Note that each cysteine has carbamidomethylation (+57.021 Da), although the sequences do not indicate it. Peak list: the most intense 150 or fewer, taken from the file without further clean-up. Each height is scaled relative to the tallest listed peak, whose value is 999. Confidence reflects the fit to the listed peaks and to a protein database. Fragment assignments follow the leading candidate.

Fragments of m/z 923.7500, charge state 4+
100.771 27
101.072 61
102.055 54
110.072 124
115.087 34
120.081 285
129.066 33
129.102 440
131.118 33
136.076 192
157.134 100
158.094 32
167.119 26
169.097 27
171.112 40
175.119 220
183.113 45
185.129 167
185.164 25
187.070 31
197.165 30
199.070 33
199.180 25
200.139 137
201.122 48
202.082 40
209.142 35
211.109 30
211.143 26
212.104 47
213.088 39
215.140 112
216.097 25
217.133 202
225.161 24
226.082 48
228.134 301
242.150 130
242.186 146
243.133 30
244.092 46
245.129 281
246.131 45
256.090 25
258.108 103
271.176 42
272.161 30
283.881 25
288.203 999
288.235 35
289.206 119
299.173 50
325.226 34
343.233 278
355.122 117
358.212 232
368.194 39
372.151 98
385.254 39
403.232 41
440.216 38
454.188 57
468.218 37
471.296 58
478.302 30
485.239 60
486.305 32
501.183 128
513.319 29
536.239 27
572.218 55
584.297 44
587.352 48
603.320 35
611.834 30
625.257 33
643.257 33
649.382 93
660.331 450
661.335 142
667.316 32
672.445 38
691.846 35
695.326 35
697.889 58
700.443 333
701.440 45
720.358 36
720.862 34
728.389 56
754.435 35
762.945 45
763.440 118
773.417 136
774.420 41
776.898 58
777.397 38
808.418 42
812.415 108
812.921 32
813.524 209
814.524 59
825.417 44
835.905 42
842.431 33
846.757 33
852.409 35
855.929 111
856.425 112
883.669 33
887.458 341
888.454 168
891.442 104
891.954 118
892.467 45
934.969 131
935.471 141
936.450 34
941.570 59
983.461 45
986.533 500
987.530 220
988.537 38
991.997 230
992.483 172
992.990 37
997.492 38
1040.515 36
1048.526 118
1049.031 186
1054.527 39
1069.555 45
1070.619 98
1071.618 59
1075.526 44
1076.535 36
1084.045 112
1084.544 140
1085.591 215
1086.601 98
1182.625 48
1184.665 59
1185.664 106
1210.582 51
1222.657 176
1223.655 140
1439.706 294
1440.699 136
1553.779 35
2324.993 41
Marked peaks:
101.07: immonium Q
102.06: immonium E
110.07: immonium H
120.08: immonium F
129.07: int GA
157.13: int LA-CO
158.09: y1-NH3
171.11: int IG
175.12: y1
185.13: int LA
200.14: int NL-CO
202.08: int NS
215.14: int LT
216.10: int EN-CO
217.13: int PF-CO
225.16: b2-NH3
226.08: int EN-H2O
228.13: int NL
242.15: int IQ
242.19: b2
244.09: int EN
245.13: int PF
246.13: int PF+i
258.11: int QE
271.18: y2-NH3
272.16: int SAI
288.20: y2
289.21: y2+i
299.17: int NLA
325.23: b3-H2O
343.23: b3
358.21: int PFI
372.15: int QEN
403.23: y3
454.19: int GCHV
471.30: b8^2
485.24: int IQEN
587.35: b5
603.32: y5
611.83: y11^2
649.38: b11^2
660.33: y6
661.34: y6+i
672.45: a6
691.85: y12^2
697.89: b12-NH3^2
700.44: b6
701.44: b6+i
720.36: y13^2
720.86: y13^2+i
754.44: b13-NH3^2
762.95: b13^2
773.42: y7
774.42: y7+i
776.90: y14^2
777.40: y14^2+i
812.42: y15^2
812.92: y15^2+i
813.52: b7
814.52: b7+i
855.93: y16^2
856.43: y16^2+i
887.46: y8
888.45: y8+i
891.44: y17^2
934.97: y18^2
935.47: y18^2+i
941.57: b8
983.46: y19-NH3^2
986.53: y9
987.53: y9+i
988.54: y9+2i
992.00: y19^2
1048.53: y20^2
1049.03: y20^2+i
1070.62: b9
1071.62: b9+i
1075.53: y21-NH3^2
1084.05: y21^2
1084.54: y21^2+i
1085.59: y10
1086.60: y10+i
1184.67: b10
1185.66: b10+i
1222.66: y11
1223.66: y11+i
1439.71: y13
1440.70: y13+i
Match: KLTPFIIQENLNLALNSASAIGCHVVNIGAEDLR as its M+1 isotope, 90%
Molecular formula: C162H268N46O50S | Monoisotopic mass: 3689.9563 Da | Share of listed intensity explained: 77% | Organism: Homo sapiens

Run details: The sample derives from Homo sapiens. Experimental condition: material: primary fibroblasts; treatment: untreated control; extract: nuclear protein fraction; method: LC-MS/MS Q Exactive, data-dependent, label-free. The peptides come from proteins digested with trypsin. Dissociation method: HCD.